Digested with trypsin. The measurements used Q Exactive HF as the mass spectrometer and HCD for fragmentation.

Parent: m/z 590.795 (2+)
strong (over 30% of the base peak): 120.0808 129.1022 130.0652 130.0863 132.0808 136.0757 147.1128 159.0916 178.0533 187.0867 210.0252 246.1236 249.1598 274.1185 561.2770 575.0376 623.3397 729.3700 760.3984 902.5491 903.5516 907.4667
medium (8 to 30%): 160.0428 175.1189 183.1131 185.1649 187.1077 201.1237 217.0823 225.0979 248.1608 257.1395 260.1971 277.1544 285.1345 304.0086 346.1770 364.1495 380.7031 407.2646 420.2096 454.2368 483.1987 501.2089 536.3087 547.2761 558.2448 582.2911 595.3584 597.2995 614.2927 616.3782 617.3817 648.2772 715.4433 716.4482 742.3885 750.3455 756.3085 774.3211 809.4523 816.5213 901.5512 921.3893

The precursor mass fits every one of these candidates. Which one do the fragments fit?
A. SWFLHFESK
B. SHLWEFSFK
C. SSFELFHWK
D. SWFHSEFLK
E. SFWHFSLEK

Answer: D
b and y ions matched to peaks: 7 for A, 3 for B, 2 for C, 14 for D and 6 for E.

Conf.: 99%
Ions assigned: a2 = 246.1236, Imm-F = 120.0808, b2 = 274.1185, y1 = 147.1128, y1-H2O = 129.1022, y7 = 907.4667, y1-NH3 = 130.0863, y6 = 760.3984, y5 = 623.3397, Imm-W = 159.0916, y7(2+) = 454.2368, int. FH = 285.1345, y6(2+) = 380.7031, b7 = 921.3893, int. FHSE = 501.2089, b6 = 774.3211, y2 = 260.1971, int. SEF = 364.1495, int. HS = 225.0979, y3 = 407.2646, b4 = 558.2448, y4 = 536.3087, int. FH-CO = 257.1395, b6-H2O = 756.3085, y8(2+) = 547.2761, int. SE = 217.0823, y6-H2O = 742.3885